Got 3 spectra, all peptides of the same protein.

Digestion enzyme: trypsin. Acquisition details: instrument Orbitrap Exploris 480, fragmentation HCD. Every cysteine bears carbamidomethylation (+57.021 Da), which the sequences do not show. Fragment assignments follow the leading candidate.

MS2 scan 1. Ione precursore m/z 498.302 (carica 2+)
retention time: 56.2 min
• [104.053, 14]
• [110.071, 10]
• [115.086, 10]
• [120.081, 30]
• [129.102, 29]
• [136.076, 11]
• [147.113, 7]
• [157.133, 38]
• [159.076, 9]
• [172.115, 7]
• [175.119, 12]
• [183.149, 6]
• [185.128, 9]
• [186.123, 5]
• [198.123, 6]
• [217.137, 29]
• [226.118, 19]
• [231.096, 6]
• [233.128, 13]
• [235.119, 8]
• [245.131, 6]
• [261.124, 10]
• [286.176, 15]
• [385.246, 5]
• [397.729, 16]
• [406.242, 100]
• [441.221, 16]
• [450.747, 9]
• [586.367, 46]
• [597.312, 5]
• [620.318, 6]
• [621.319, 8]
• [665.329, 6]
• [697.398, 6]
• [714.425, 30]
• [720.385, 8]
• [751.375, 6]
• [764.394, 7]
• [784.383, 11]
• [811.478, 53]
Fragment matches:
- 406.242: y(7)++
- 811.478: y(7)
- 586.367: y(5)
- 157.133: a(2)
- 714.425: y(6)
- 226.118: int(PQ)
- 397.729: y(7)-NH3++
- 175.119: y(1)
- 185.128: b(2)
- 198.123: int(PQ-CO)
- 697.398: y(6)-NH3
Leading candidate: AIPQGIQIR
Estimated confidence: very strong, 99%

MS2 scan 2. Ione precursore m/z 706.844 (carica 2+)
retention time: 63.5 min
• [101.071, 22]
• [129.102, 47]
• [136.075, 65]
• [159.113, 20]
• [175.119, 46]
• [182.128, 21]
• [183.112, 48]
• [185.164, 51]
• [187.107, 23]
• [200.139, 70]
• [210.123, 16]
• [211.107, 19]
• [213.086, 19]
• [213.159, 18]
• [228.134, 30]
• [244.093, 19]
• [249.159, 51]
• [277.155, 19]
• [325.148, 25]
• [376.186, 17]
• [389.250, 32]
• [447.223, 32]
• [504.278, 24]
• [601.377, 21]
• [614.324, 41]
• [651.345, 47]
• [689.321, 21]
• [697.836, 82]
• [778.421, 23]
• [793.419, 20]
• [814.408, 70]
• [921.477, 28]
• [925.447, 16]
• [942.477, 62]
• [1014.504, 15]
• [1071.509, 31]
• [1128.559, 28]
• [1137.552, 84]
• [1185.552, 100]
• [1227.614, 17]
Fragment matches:
- 1185.552: y(9)
- 697.836: p-H2O++
- 814.408: y(6)
- 200.139: a(2)
- 136.075: immonium Y
- 651.345: y(5)
- 175.119: y(1)
- 389.250: y(3)
- 1071.509: y(8)
- 228.134: b(2)
- 325.148: b(3)-NH3
- 504.278: y(4)
- 101.071: a(1)
- 244.093: int(NE)
- 211.107: b(2)-NH3
- 210.123: b(2)-H2O
- 925.447: y(7)-NH3
Leading candidate: QVNEQYFDTLR
Estimated confidence: very strong, 99%

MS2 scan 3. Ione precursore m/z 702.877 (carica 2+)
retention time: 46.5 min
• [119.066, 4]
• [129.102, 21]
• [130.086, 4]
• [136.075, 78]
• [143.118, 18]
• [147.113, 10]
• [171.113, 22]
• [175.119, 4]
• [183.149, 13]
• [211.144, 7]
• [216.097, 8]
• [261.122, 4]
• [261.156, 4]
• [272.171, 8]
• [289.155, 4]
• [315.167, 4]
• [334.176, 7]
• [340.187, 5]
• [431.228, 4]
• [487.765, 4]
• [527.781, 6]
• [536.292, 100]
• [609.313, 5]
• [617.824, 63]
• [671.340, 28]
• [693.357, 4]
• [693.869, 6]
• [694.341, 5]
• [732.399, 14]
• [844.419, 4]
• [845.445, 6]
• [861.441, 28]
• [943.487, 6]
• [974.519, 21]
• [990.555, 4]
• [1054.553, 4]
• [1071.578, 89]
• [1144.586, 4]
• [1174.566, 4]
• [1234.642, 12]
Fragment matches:
- 536.292: y(9)++
- 1071.578: y(9)
- 136.075: immonium Y
- 617.824: y(10)++
- 861.441: y(7)
- 171.113: b(2)
- 974.519: y(8)
- 129.102: y(1)-H2O
- 143.118: a(2)
- 732.399: y(6)
- 183.149: int(PI-CO)
- 1234.642: y(10)
- 147.113: y(1)
- 334.176: b(3)
- 211.144: int(PI)
- 527.781: y(9)-NH3++
- 693.869: p-H2O++
- 609.313: y(10)-NH3++
- 340.187: int(PIE)
- 130.086: y(1)-NH3
- 487.765: y(8)++
- 1054.553: y(9)-NH3
- 431.228: b(4)
- 261.156: y(2)
- 844.419: y(7)-NH3
- 261.122: int(YP)
Leading candidate: AVYPIESVRENK
Estimated confidence: very strong, 99%

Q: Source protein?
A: Glycine dehydrogenase (decarboxylating) (gcvP, A0A6N2SGA2, Bacteroides intestinalis).

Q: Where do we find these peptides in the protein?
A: AIPQGIQIR (187-195), QVNEQYFDTLR (378-388), AVYPIESVRENK (912-923).

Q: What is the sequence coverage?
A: Coverage 3% (32/949 residues).